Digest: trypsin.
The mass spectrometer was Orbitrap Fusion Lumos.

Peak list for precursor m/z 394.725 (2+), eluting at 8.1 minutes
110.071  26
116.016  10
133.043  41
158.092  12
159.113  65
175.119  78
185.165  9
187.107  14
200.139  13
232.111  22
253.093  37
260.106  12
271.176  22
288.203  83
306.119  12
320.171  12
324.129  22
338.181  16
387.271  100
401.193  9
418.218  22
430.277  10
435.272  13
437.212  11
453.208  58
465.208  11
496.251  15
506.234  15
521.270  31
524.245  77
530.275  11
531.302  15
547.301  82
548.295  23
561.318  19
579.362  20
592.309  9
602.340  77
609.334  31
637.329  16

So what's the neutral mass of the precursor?
Evaluating 2 × (m/z − 1.00728) gives 787.435 Da.

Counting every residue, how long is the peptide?
Its length is 7 residues.

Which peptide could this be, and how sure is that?
SVAIWGR
Est. probability: 95%
Lower-ranked matches: none close

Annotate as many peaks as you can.
y1 175.12, y5 602.34, a2 159.11, y3 418.22, y4 531.30, b2 187.11, y1-NH3 158.09, y3-NH3 401.19

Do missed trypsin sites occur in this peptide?
None.

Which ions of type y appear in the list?
y1, y3, y4 and y5.

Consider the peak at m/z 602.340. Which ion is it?
The identity of the m/z 602.340 peak is y5: the last 5 residues (AIWGR), charge 1+.

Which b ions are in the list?
b2.